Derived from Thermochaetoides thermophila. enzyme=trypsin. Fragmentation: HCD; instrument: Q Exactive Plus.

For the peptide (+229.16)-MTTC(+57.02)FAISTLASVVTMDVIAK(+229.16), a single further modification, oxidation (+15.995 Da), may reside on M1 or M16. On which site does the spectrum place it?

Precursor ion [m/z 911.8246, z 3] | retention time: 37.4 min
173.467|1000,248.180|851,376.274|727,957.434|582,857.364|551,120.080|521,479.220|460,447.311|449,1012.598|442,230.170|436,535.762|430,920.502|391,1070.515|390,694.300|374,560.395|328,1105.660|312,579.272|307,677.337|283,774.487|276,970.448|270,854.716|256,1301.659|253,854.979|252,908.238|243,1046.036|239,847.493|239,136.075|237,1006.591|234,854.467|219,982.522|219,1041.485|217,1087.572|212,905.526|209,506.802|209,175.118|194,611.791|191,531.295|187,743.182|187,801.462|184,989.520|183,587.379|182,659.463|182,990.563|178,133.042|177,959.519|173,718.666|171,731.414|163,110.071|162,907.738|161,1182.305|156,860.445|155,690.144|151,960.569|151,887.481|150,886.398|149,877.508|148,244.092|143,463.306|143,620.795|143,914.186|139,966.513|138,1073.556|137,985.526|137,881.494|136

The peptide is (+229.16)-M(+15.99)TTC(+57.02)FAISTLASVVTMDVIAK(+229.16); the site is M1. M1 accounts for y6 at 905.526, b6 at 957.434 and b7 at 1070.515, which M16 cannot do.

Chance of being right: 0.99
Ion assignments: 120.080 = immonium F, 133.042 = immonium C(cam), 230.170 = intact tag, 376.274 = y1, 447.311 = y2, 560.395 = y3, 659.463 = y4, 774.487 = y5, 886.398 = b5, 905.526 = y6, 957.434 = b6, 1070.515 = b7